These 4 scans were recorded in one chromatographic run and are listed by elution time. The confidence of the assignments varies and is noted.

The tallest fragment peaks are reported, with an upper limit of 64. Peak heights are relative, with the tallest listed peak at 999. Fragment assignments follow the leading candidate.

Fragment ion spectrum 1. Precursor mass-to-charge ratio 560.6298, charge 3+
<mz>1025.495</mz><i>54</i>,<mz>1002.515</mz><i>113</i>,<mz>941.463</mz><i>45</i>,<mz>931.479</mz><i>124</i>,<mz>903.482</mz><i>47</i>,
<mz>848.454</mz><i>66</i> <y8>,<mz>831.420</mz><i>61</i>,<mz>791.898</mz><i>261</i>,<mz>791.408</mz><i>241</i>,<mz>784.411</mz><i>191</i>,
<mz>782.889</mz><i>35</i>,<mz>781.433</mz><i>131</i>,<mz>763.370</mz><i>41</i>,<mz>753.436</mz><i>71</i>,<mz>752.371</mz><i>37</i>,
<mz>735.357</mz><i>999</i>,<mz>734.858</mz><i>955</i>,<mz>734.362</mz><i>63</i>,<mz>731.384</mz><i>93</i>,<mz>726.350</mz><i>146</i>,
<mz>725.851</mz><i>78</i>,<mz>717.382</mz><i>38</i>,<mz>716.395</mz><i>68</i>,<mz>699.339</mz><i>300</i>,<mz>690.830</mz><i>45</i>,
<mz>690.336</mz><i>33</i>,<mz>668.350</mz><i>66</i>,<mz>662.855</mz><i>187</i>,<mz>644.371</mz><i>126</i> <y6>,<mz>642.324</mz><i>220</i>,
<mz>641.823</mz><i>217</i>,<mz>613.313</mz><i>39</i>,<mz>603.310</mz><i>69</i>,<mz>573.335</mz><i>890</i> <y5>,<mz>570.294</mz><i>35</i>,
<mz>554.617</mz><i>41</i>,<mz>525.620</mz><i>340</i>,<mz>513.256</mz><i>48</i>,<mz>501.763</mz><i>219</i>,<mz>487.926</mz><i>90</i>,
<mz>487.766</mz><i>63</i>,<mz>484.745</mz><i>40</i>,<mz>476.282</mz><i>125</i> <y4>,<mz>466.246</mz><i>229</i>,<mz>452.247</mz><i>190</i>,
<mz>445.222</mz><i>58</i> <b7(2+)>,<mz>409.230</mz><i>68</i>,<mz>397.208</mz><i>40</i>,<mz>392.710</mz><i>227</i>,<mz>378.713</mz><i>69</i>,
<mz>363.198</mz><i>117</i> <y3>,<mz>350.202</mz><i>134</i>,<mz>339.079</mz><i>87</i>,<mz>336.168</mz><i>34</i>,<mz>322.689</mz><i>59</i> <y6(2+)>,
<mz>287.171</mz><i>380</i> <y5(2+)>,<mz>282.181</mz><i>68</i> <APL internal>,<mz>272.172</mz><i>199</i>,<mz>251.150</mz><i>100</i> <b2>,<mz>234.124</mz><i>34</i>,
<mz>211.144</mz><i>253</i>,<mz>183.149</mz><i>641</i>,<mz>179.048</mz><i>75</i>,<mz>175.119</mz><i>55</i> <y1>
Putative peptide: LHFFM(cam)VGFAPLTSR
How sure: 0.70

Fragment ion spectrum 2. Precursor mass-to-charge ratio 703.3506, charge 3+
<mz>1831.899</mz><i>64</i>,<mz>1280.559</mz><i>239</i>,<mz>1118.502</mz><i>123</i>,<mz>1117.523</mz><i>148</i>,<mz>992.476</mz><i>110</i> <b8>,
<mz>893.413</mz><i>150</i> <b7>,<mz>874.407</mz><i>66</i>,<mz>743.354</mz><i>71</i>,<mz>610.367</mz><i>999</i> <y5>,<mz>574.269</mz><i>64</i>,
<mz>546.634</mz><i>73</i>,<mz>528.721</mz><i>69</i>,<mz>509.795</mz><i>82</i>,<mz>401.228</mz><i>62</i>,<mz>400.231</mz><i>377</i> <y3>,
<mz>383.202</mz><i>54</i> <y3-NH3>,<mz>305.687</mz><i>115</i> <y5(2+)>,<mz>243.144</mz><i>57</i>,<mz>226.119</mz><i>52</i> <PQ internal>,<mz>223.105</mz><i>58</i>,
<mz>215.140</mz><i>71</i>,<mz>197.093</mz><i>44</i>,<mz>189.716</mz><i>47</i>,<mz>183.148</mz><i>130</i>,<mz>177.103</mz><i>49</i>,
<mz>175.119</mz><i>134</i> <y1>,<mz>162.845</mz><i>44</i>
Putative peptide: (cam)-IYELMDAVDDYIPIPQR
How sure: 0.30
Runners-up: IYE(cam)LMDAVDDYIPIPQR (prob. 0.05)

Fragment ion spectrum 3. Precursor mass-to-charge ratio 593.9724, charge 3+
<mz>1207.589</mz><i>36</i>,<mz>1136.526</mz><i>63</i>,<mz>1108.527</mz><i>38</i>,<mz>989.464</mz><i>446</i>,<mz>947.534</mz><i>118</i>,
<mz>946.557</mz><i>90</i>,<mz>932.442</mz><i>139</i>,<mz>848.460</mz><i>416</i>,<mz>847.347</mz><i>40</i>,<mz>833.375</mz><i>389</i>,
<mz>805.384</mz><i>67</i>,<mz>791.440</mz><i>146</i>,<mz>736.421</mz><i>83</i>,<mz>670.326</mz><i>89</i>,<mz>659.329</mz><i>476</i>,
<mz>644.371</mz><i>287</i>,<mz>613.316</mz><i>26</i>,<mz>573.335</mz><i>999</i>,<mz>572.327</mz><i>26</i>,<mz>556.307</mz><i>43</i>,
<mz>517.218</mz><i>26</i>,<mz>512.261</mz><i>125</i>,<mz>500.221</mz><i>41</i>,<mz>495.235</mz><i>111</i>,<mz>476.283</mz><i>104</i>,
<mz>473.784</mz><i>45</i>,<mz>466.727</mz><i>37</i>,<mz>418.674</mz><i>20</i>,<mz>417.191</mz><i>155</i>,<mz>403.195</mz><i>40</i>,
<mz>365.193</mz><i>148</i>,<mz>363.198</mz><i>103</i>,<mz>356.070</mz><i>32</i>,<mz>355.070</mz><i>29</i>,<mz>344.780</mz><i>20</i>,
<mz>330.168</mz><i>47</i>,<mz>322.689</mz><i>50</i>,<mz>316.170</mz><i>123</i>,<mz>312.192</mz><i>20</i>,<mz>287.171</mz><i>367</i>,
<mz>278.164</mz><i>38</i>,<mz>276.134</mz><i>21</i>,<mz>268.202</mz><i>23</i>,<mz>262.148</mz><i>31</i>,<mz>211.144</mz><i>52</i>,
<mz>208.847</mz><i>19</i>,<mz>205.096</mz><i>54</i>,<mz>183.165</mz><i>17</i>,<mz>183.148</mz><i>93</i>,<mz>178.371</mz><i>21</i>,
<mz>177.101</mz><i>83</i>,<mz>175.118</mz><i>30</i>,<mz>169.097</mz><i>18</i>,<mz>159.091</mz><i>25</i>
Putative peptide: not identified

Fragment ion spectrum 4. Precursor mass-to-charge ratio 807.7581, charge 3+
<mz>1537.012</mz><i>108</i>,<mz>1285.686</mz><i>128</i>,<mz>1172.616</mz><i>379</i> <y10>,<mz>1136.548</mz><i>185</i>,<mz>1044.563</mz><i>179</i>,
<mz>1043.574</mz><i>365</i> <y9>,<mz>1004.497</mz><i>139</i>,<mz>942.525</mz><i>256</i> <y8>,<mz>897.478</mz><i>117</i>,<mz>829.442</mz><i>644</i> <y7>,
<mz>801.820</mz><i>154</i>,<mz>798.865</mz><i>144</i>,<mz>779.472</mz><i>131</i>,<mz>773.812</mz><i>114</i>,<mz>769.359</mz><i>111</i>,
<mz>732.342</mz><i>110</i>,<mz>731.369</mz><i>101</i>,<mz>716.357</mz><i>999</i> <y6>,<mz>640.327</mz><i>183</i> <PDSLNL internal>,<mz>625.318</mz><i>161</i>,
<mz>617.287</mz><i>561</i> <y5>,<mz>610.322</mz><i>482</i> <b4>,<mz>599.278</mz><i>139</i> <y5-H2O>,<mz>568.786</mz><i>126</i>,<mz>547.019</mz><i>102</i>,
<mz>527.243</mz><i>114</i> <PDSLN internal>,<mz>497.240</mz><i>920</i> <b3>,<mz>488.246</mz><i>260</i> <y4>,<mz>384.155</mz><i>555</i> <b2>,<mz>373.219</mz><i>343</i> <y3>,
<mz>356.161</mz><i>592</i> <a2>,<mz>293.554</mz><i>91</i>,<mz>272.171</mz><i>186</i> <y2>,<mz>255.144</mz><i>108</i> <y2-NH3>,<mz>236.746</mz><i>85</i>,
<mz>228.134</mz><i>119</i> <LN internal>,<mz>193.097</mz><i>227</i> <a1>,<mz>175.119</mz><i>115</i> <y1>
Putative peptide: (cam)-YYILPDSLNLETLLVEDTPR
How sure: 0.70

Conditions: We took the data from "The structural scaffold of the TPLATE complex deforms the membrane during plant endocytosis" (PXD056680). Organism(s): Arabidopsis thaliana. Purified TPLATE complex crosslinked with DSSO in solution, reduced, alkylated, Trypsin/LysC digested; nanoLC on 50 cm μPAC C18 column, Orbitrap Fusion Lumos data-dependent acquisition with stepped HCD. Proteins were proteolysed with trypsin.